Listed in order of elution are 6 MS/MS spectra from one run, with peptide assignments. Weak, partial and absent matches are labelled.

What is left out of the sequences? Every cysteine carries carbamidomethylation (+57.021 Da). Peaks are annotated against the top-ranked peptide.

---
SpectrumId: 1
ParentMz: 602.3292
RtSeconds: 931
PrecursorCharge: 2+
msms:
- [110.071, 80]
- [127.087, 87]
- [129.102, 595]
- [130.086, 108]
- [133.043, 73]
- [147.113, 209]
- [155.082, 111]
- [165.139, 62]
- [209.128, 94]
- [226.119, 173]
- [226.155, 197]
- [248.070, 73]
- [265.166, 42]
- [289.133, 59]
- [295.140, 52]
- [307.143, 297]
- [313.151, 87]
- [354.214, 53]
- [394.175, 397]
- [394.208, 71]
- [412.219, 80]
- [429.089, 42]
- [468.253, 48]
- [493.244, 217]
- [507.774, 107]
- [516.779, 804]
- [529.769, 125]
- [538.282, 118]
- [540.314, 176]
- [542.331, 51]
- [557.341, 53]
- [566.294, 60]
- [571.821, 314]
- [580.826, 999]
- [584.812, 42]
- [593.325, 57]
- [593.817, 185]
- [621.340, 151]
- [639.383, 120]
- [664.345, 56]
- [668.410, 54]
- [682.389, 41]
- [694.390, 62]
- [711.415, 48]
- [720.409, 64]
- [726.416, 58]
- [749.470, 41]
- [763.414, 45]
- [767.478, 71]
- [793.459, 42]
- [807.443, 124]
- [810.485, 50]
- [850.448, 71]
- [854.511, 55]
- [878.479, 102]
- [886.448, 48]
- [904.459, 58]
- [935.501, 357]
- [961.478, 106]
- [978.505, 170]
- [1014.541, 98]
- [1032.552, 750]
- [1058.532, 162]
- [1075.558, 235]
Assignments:
  147.113 y1 +K
  307.143 y2 +C
  394.175 y3 +S
  493.244 y4 +V
  621.340 y5 +K
  720.409 y6 +V
  807.443 y7 +S
  878.479 y8 +A
  935.501 y9 +G
  468.253 y9++
  1032.552 y10 +P
  516.779 y10++
  711.415 b7
  810.485 b8 +V
  129.102 y1-H2O
  130.086 y1-NH3
  289.133 y2-H2O
  1014.541 y10-H2O
  507.774 y10-H2O++
  566.294 b6-NH3
  694.390 b7-NH3
  793.459 b8-NH3
  593.325 parent-H2O++
  593.817 parent-NH3++
  127.087 internal PG-CO
  155.082 internal PG
  226.119 internal PGA
  248.070 internal SC
  313.151 internal PGAS
  412.219 internal PGASV
  540.314 internal PGASVK
  133.043 immonium C(cam)
Candidate sequences:
* (carb)-KPGASVKVSCK | near certain
Monoisotopic mass: 1202.6441 Da; Precursor error: -0.2 ppm; Residues whose order the peaks leave open: none

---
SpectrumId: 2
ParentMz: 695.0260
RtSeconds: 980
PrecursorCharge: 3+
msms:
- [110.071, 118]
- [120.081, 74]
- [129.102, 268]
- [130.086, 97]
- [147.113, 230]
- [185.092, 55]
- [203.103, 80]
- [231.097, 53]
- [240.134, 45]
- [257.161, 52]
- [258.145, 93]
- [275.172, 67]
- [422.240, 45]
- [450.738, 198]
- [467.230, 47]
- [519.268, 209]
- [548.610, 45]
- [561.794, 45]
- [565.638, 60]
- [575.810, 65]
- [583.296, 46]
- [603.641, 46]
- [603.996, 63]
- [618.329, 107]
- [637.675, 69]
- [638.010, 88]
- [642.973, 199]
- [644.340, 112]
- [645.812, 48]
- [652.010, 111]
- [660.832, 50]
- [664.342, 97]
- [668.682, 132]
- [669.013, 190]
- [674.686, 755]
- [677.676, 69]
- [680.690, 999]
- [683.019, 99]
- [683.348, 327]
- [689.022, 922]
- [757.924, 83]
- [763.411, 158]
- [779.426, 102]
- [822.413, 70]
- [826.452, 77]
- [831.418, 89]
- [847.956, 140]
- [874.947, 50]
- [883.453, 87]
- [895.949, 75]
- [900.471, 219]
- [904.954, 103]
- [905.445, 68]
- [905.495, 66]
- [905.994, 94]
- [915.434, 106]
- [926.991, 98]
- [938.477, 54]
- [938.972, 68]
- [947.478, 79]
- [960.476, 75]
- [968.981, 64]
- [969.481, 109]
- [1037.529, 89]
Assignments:
  147.113 y1 +K
  275.172 y2 +Q
  422.240 y3 +F
  664.342 y5 +QN
  763.411 y6 +V
  900.471 y7 +H
  450.738 y7++
  1037.529 y8 +H
  519.268 y8++
  575.810 y9++ +L
  644.340 y10++ +H
  757.924 y12++ +KV
  826.452 y13++ +H
  603.996 y15+++ +GT
  637.675 y16+++ +T
  467.230 b8++
  660.832 b11++ +LHH
  831.418 b14++ +VQN
  904.954 b15++ +F
  968.981 b16++ +Q
  129.102 y1-H2O
  130.086 y1-NH3
  257.161 y2-H2O
  258.145 y2-NH3
  583.296 b10-H2O++
  822.413 b14-H2O++
  895.949 b15-H2O++
  960.476 b16-NH3++
  689.022 parent-H2O+++
  110.071 immonium H
  120.081 immonium F
  638.010 y16+++ 13C
  969.481 b16++ 13C
Candidate sequences:
* (carb)-ETGTHKVHLHHVQNFQK | likely
* ETGTHK(carb)VHLHHVQNFQK | long shot
These differ only in where the modification sits.

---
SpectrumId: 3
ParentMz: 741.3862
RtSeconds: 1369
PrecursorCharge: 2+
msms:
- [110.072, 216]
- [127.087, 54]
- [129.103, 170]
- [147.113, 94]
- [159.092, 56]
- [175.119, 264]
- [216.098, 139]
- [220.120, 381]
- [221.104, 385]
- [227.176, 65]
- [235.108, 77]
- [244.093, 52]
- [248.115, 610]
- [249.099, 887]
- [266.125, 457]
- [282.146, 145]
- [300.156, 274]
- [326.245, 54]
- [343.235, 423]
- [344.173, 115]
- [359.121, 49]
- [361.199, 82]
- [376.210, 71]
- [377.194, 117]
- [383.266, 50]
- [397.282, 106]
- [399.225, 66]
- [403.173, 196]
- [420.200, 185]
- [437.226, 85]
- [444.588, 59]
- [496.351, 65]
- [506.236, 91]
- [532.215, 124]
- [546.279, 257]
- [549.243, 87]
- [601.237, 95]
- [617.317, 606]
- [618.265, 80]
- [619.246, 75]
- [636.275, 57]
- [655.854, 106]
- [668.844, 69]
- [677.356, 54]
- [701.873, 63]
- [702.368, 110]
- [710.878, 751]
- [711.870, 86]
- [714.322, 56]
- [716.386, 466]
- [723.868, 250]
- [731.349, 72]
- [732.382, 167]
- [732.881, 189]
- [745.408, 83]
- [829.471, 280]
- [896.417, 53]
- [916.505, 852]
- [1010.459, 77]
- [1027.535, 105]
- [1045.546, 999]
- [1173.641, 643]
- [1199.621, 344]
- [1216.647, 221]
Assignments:
  175.119 y1 +R
  361.199 y2 +W
  546.279 y4 +GQ
  617.317 y5 +A
  716.386 y6 +V
  829.471 y7 +L
  916.505 y8 +S
  1045.546 y9 +E
  1216.647 y10 +K(carb)
  677.356 y11++ +H
  266.125 b2 +QH
  437.226 b3 +K(carb)
  344.173 y2-NH3
  1027.535 y9-H2O
  1199.621 y10-NH3
  668.844 y11-NH3++
  248.115 b2-H2O
  249.099 b2-NH3
  420.200 b3-NH3
  549.243 b4-NH3
  636.275 b5-NH3
  732.382 parent-H2O++
  110.072 immonium H
  159.092 immonium W
  732.881 parent-H2O++ 13C
Candidate sequences:
* QHK(carb)ESLVAGQWR | near certain
Monoisotopic mass: 1480.7535 Da; Precursor error: +2.9 ppm; Residues whose order the peaks leave open: G9-Q10

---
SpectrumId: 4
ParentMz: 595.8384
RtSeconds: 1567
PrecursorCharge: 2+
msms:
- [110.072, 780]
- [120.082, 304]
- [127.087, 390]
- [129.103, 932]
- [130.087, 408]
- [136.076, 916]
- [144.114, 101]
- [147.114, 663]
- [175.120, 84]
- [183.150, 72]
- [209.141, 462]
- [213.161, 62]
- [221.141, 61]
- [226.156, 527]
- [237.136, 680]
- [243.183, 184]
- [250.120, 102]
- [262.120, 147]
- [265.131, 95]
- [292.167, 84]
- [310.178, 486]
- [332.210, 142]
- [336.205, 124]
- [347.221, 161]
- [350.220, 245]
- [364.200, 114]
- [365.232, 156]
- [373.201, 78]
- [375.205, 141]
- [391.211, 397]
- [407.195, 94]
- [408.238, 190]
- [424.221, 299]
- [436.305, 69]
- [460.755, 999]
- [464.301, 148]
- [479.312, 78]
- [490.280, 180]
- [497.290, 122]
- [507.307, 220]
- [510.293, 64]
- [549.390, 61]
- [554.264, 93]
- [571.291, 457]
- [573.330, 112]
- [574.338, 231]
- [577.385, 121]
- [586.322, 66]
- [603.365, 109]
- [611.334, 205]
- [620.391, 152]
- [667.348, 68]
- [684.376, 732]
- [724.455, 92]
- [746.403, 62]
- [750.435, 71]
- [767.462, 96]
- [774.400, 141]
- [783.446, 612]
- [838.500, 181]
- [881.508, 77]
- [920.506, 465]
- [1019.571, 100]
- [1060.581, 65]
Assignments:
  147.114 y1 +K
  310.178 y2 +Y
  424.221 y3 +N
  571.291 y4 +F
  684.376 y5 +I
  783.446 y6 +V
  920.506 y7 +H
  460.755 y7++
  1019.571 y8 +V
  510.293 y8++
  408.238 b3 +(carb)-KVH
  507.307 b4 +V
  620.391 b5 +I
  767.462 b6 +F
  881.508 b7 +N
  129.103 y1-H2O
  130.087 y1-NH3
  292.167 y2-H2O
  407.195 y3-NH3
  554.264 y4-NH3
  667.348 y5-NH3
  391.211 b3-NH3
  490.280 b4-NH3
  603.365 b5-NH3
  750.435 b6-NH3
  144.114 a1
  243.183 a2
  479.312 a4
  209.141 internal VH-CO
  213.161 internal VI
  237.136 internal VH
  262.120 internal FN
  336.205 internal VHV
  350.220 internal HVI
  375.205 internal IFN
  497.290 internal HVIF
  110.072 immonium H
  120.082 immonium F
  136.076 immonium Y
Candidate sequences:
* (carb)-KVHVIFNYK | near certain
Monoisotopic mass: 1189.6608 Da; Precursor error: +1.2 ppm; Residues whose order the peaks leave open: none

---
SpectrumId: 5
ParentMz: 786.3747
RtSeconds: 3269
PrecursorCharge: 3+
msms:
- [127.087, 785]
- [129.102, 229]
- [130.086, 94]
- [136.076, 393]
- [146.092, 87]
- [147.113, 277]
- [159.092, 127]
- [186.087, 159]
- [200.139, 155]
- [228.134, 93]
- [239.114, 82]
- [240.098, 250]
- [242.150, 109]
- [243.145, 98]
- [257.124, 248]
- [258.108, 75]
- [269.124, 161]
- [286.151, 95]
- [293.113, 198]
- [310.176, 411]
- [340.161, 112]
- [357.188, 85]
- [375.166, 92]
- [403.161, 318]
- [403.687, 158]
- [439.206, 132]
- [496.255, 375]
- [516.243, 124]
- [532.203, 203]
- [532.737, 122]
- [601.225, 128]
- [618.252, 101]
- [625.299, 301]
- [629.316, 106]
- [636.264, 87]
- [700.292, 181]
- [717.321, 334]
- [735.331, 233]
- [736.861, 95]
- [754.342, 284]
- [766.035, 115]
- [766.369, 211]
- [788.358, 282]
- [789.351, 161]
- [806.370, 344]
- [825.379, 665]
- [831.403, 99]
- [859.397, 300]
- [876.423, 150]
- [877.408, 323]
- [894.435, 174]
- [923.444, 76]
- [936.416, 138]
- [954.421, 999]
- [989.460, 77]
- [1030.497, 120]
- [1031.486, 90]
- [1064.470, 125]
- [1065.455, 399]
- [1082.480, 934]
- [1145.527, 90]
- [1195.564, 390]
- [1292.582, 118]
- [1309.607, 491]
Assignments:
  147.113 y1 +K
  310.176 y2 +Y
  496.255 y3 +W
  625.299 y4 +E
  754.342 y5 +E
  825.379 y6 +A
  954.421 y7 +E
  1082.480 y8 +Q
  1195.564 y9 +L
  1309.607 y10 +N
  257.124 b2 +QQ
  636.264 b5 +YES
  735.331 b6 +V
  806.370 b7 +A
  877.408 b8 +A
  129.102 y1-H2O
  130.086 y1-NH3
  936.416 y7-H2O
  1064.470 y8-H2O
  1065.455 y8-NH3
  532.737 y8-H2O++
  1292.582 y10-NH3
  239.114 b2-H2O
  240.098 b2-NH3
  403.161 b3-NH3
  532.203 b4-NH3
  618.252 b5-H2O
  717.321 b6-H2O
  788.358 b7-H2O
  859.397 b8-H2O
  1030.497 b9-H2O
  1031.486 b9-NH3
  516.243 b9-NH3++
  1145.527 b10-NH3
  629.316 b11-H2O++
  200.139 internal NL-CO
  228.134 internal NL
  242.150 internal LQ
  243.145 internal AK(carb)
  258.108 internal QE
  286.151 internal K(carb)N
  293.113 internal YE
  357.188 internal AK(carb)N
  136.076 immonium Y
  159.092 immonium W
Candidate sequences:
* QQYESVAAK(carb)NLQEAEEWYK | near certain
Monoisotopic mass: 2356.0972 Da; Precursor error: +2.2 ppm; Residues whose order the peaks leave open: Y3-S5

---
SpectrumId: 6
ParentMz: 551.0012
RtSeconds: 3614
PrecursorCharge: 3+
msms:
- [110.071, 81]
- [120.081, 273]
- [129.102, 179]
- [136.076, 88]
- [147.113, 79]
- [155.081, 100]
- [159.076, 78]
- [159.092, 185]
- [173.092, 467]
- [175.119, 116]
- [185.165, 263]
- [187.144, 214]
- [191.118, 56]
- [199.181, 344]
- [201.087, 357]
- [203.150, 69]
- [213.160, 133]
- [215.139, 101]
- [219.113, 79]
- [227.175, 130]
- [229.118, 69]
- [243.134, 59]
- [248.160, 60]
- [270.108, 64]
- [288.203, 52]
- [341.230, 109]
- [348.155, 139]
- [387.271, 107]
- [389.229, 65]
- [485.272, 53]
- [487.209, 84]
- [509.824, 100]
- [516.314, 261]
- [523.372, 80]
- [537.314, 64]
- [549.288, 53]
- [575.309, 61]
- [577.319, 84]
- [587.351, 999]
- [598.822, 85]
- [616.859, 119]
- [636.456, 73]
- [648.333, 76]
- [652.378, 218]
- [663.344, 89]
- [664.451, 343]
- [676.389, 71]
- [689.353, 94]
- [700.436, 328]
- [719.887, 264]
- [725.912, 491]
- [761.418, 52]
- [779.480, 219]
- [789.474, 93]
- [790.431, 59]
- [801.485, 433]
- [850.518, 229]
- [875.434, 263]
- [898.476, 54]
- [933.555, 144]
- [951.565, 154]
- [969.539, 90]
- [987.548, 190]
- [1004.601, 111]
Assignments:
  175.119 y1 +R
  288.203 y2 +L
  387.271 y3 +V
  516.314 y4 +E
  587.351 y5 +A
  700.436 y6 +I
  801.485 y7 +T
  987.548 y9 +N(deam)A
  341.230 b3 +ARL
  664.451 b6 +PLL
  779.480 b7 +N(deam)
  850.518 b8 +A
  951.565 b9 +T
  969.539 y9-H2O
  485.272 y9-H2O++
  933.555 b9-H2O
  636.456 a6
Candidate sequences:
* ARLPLLN(deam)ATIAEVLR | near certain
Monoisotopic mass: 1649.9828 Da; Precursor error: -0.6 ppm; Residues whose order the peaks leave open: A1-L3, P4-L6

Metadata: Sample organism: Homo sapiens. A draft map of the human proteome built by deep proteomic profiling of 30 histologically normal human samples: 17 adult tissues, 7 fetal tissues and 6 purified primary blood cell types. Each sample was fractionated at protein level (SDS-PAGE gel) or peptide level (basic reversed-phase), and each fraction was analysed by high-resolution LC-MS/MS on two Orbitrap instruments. Recorded for this sample: clinical group: histologically normal; time: adult; material: adrenal gland; extract: SDS-PAGE gel protein fractionation; method: gel fractionation, LTQ Orbitrap Velos; fraction: 06. The protease here was trypsin. The spectra were recorded with HCD fragmentation.